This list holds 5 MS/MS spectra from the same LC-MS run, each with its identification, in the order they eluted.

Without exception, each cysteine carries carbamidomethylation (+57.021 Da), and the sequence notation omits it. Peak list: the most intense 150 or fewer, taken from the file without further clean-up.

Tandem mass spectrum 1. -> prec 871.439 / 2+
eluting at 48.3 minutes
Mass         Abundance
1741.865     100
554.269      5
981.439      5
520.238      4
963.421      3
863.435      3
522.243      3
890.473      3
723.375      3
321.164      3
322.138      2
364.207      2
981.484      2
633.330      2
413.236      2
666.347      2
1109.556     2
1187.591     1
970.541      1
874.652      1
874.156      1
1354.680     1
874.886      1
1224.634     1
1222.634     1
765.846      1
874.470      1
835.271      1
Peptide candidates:
1. GYVEALKEEGIYNEK: 90%
PTMs: none; Chemical formula: C78H120N18O27; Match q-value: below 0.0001; Protein: Transcriptional regulator, LacI family (Fjoh_2710, A5FGE3); Location: 202-216; Organism: Flavobacterium johnsoniae; Neutral mass: 1740.863 Da
Peak assignments: y5 = 666.347, y6 +G = 723.375, y8 +EE = 981.439, y9 +K = 1109.556, y10 +L = 1222.634, b5 = 520.238, b6 +L = 633.330, b8 +KE = 890.473

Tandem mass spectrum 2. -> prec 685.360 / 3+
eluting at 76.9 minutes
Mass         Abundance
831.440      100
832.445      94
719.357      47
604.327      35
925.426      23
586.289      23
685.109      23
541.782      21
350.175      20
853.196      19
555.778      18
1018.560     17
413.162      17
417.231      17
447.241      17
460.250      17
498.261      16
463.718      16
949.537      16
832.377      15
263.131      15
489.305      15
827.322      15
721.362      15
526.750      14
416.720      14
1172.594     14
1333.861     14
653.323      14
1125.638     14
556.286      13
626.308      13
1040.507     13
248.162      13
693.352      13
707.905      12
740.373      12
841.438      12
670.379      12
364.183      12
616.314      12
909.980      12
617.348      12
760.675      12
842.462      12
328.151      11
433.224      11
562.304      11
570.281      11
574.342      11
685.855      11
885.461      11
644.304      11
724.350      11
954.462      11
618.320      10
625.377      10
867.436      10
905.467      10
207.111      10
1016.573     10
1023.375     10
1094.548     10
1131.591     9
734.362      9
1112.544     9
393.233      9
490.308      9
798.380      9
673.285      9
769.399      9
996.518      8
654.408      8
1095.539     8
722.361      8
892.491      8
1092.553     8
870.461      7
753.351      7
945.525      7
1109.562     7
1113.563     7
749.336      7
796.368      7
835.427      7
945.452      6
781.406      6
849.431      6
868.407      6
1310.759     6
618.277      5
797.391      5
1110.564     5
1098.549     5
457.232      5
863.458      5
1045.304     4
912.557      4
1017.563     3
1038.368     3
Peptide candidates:
1. VKEFYEELALLDDLQTK: 99%
PTMs: none; Chemical formula: C94H148N20O31; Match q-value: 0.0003; Protein: Helix-turn-helix domain-containing protein (SAMN05444388_108178, A0A1M5RKF6); Location: 572-588; Organism: Flavobacterium johnsoniae; Neutral mass: 2053.058 Da
Peak assignments: y2 +TK = 248.162, y4 +LQ = 489.305, y5 +D = 604.327, y6 +D = 719.357, y7++ +L = 416.720, y8 +L = 945.525, y9 +A = 1016.573, y14++ = 849.431, b7 = 925.426, b9 +LA = 1109.562, y4 iso1 = 490.308, b9 iso1 = 1110.564

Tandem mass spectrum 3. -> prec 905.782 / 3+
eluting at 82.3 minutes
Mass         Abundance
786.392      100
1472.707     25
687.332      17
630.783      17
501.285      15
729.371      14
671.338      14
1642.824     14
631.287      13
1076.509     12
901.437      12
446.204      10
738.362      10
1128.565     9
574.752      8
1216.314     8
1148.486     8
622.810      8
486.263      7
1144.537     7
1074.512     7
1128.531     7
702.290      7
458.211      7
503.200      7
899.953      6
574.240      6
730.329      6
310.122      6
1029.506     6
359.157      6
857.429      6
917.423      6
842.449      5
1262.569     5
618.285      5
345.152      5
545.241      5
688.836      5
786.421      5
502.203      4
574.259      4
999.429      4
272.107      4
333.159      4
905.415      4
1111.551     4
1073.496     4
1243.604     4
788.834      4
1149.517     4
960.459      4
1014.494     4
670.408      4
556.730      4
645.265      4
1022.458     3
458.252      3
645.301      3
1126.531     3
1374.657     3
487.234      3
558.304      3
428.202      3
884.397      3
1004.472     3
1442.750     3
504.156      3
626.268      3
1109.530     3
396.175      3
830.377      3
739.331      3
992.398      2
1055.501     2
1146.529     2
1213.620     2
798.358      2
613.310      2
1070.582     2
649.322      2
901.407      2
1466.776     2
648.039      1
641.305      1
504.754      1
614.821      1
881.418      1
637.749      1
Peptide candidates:
1. NMVTGAAQMDGAILVVAATDGPMPQTR: 90%
PTMs: none; Chemical formula: C113H191N33O38S3; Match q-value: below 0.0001; Protein: Elongation factor Tu (tuf, A5FIJ9); Location: 91-117; Organism: Flavobacterium johnsoniae; Neutral mass: 2714.324 Da
Peak assignments: y4 = 501.285, y6 +PM = 729.371, y7 +G = 786.392, y8 +D = 901.407, y10 +AT = 1073.496, y11 +A = 1144.537, y12 +V = 1243.604, b3 +NMV = 345.152, b4 +T = 446.204, b6 +GA = 574.259, b7 +A = 645.301, b15 = 1472.707, b17 +VA = 1642.824, y8-NH3 = 884.397, y10-H2O = 1055.501, y11-H2O = 1126.531, y12-H2O++ = 613.310, b4-H2O = 428.202, int AATD = 359.157

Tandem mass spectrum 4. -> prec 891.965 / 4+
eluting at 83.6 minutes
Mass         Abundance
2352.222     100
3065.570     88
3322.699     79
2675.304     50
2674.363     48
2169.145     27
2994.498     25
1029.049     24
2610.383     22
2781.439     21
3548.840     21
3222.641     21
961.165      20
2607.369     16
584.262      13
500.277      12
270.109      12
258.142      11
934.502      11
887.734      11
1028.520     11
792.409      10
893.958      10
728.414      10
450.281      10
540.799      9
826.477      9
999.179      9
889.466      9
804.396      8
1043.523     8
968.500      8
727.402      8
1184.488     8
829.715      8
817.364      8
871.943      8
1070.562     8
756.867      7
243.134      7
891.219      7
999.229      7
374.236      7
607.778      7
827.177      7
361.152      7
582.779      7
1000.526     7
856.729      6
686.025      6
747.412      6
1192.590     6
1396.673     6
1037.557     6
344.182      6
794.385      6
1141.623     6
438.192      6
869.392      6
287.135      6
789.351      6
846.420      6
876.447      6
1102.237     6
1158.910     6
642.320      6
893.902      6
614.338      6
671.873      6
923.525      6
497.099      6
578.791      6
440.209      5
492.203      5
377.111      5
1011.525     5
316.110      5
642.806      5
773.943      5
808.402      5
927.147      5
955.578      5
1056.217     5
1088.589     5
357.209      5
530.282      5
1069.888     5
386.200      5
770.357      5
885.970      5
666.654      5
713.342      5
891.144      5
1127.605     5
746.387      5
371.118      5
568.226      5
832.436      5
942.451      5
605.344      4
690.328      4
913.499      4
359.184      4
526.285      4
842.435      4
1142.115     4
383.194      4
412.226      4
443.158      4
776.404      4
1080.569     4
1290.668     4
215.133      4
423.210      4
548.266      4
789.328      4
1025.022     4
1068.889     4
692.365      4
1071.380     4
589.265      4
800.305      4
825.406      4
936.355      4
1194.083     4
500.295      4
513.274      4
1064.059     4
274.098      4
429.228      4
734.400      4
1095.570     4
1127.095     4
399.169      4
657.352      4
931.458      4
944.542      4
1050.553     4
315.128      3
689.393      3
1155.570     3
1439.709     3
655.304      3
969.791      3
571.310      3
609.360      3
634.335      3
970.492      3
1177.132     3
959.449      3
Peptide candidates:
1. IETGVANTGDPVEIIGMGAEKLTSTITGVEMFRK: 90%
PTMs: none; Chemical formula: C154H258N40O52S2; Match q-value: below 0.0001; Protein: Elongation factor Tu (tuf, A5FIJ9); Location: 232-265; Organism: Flavobacterium johnsoniae; Neutral mass: 3563.831 Da
Peak assignments: y3 +FRK = 450.281, y9 = 1080.569, y9++ = 540.799, y17++ = 934.502, y19++ +GM = 1028.520, y19+++ = 686.025, y20 +I = 2169.145, y21++ +I = 1141.623, y24 +PVE = 2607.369, y26+++ +GD = 927.147, y28 +NT = 2994.498, y29 +A = 3065.570, y32 +TGV = 3322.699, b2 +IE = 243.134, b3 +T = 344.182, b5 +GV = 500.277, b6 +A = 571.310, b14 = 1396.673, b24++ = 1192.590, y5-H2O = 692.365, y6-NH3 = 792.409, b4-H2O = 383.194, b9-H2O = 825.406, b26-H2O++ = 1290.668, int GDP = 270.109, int ANT = 287.135, int VANT = 386.200, int PVEIIG = 609.360, y21++ iso1 = 1142.115

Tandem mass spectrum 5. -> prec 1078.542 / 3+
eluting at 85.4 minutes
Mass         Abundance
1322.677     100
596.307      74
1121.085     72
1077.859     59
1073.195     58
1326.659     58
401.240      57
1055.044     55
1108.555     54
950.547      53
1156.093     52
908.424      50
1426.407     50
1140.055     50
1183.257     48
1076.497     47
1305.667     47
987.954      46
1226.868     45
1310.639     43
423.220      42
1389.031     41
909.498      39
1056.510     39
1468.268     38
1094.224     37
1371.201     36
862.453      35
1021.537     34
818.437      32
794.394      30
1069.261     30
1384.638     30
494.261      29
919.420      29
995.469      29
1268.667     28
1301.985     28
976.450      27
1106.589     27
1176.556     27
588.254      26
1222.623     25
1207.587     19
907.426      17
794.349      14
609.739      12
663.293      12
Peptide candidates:
1. TDFLEGMLSTNVTVYQIVNSNLAQTAEFK: 90%
PTMs: none; Chemical formula: C143H225N35O48S; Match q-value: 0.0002; Protein: Iron complex outermembrane recepter protein (SAMN05444388_10520, A0A1M5NI94); Location: 532-560; Organism: Flavobacterium johnsoniae; Neutral mass: 3232.604 Da
Peak assignments: y3 +EFK = 423.220, y4 +A = 494.261, y7 +AQT = 794.394, y9 +NL = 1021.537, y10 +S = 1108.555, y11 +N = 1222.623, b6 = 663.293, b7 +M = 794.349, b8 +L = 907.426, y24-H2O++ = 1305.667, b9-H2O = 976.450

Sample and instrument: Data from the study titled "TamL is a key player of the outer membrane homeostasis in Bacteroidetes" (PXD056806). Organism: Flavobacterium johnsoniae. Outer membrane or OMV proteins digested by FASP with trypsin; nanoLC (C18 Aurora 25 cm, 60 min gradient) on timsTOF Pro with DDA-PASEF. Conditions of this sample: medium: CYE medium. Proteins were subjected to digestion with trypsin. The instrument in this experiment was timsTOF Pro.